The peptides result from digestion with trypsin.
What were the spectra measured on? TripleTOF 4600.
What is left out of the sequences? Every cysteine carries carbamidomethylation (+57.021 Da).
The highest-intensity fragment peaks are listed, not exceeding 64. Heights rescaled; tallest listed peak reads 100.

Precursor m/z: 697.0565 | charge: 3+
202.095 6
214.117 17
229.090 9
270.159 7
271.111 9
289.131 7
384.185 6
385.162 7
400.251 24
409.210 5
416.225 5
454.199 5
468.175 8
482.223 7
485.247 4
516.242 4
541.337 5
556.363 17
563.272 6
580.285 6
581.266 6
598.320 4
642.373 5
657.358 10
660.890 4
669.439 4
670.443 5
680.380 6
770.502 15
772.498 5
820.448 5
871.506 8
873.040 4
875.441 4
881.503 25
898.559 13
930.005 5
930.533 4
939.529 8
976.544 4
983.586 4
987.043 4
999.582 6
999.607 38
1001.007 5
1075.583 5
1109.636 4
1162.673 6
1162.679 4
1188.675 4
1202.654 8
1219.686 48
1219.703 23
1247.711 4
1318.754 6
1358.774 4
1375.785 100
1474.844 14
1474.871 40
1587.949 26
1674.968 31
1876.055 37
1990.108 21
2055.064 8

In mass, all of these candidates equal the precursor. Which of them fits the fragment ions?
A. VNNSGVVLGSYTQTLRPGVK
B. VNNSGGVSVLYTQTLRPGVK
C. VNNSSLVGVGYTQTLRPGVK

Chosen: C (VNNSSLVGVGYTQTLRPGVK).

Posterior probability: 99%
Labelled peaks:
  214.117 b2+
  400.251 y4+
  556.363 y5+
  669.439 y6+
  770.502 y7+
  881.503 y17++
  898.559 y8+
  930.005 y18-NH3++
  987.043 y19-NH3++
  999.582 y9+
  1162.673 y10+
  1202.654 y11-NH3+
  1219.686 y11+
  1318.754 y12+
  1358.774 y13-NH3+
  1375.785 y13+
  1474.844 y14+
  1587.949 y15+
  1674.968 y16+
  1876.055 y18+
  1990.108 y19+